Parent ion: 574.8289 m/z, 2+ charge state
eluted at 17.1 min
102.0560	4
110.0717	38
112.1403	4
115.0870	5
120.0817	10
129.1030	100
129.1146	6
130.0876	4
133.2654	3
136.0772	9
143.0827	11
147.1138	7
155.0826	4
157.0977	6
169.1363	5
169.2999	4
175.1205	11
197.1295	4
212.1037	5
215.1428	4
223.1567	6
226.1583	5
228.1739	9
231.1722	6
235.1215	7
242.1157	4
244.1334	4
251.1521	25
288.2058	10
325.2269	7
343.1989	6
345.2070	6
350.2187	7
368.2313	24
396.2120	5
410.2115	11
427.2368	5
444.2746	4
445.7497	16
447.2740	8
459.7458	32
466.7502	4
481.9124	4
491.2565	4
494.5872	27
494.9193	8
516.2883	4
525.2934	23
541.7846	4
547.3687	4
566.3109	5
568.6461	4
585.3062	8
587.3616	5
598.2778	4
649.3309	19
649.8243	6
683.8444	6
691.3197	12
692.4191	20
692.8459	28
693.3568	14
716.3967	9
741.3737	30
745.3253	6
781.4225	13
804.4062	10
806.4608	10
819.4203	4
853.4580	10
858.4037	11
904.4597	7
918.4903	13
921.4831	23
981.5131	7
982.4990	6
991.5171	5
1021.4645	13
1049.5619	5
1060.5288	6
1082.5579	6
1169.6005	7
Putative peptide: VKDNPNIHLV
Est. probability: 0.99
Backbone bonds with an ion: 7 of 9
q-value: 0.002
Precursor neutral mass: 1147.643 Da
Order taken from the database: P5-I7
Matched peaks:
  110.0717 Imm-H
  228.1739 b(2)
  231.1722 y(2)
  343.1989 b(3)
  350.2187 y(3)-18
  368.2313 y(3)
  459.7458 b(8)^2+
  516.2883 b(9)^2+
  525.2934 y(9)^2+
  566.3109 parent-17^2+
  692.4191 y(6)
  781.4225 b(7)
  806.4608 y(7)
  904.4597 y(8)-17
  918.4903 b(8)
  921.4831 y(8)
  1049.5619 y(9)

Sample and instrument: organism=Desulfofundulus sp. TPOSR. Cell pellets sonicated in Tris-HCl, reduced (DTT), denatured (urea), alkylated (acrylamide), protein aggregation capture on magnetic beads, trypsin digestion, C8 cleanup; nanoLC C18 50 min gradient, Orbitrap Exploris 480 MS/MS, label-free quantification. The peptides come from proteins digested with trypsin. Instrument = Orbitrap Exploris 480; fragmentation = HCD.